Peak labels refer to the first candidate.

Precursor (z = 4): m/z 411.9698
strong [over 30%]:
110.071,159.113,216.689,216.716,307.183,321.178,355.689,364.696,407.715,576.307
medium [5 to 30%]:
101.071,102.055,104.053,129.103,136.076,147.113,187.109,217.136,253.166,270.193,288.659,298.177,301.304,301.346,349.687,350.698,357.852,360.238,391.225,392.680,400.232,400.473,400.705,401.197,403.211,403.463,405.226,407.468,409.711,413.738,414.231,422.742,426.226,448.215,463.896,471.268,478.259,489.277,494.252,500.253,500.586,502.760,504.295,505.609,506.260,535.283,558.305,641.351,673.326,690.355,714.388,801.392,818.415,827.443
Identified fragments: y1 +K 147.113; y3 +RG 360.238; y4 +E 489.277; y5 +S 576.307; y5++ 288.659; y6 +N 690.355; y7 +Q 818.415; y7++ 409.711; y9++ +SV 502.760; b2 +LR 270.193; b4 +FS 504.295; b5 +H 641.351; b5++ 321.178; b6++ +S 364.696; b7 +V 827.443; b7++ 414.231; b8++ +Q 478.259; b9++ +N 535.283; b13+++ 500.253; y1-H2O 129.103; y2-NH3 187.109; y4-H2O 471.268; y5-H2O 558.305; y6-NH3 673.326; y7-NH3 801.392; y7-H2O++ 400.705; y7-NH3++ 401.197; y9-NH3++ 494.252; b2-NH3 253.166; b3-NH3 400.232; b6-H2O++ 355.689; b7-H2O++ 405.226; p-H2O++++ 407.468; p-NH3++++ 407.715; imm(Q) 101.071; imm(E) 102.055; imm(H) 110.071; b13+++ iso1 500.586
Interpretation: LRFSHSVQNSERGK
Confidence: 0.99
Lower-ranked matches: none close
Elemental formula: C69H113N25O22; Error: +0.5 ppm; Share of listed intensity explained: 60%; Bond coverage: 10 of 13; From protein: Late secretory pathway protein AVL9 homolog (Avl9, Q80U56); Protein positions: 578-591; Protein's organism: Mus musculus

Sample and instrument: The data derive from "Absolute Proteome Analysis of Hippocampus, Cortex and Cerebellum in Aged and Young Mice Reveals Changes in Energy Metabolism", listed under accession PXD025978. Species sampled: Mus musculus. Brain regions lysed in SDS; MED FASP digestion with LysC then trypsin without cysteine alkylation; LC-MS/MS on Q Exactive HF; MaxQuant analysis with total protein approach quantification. Sample details: strain: C57BL/10J; extract: SDS lysate, MED FASP LysC and trypsin digest. Digested with trypsin. Acquired on Q Exactive HF with HCD.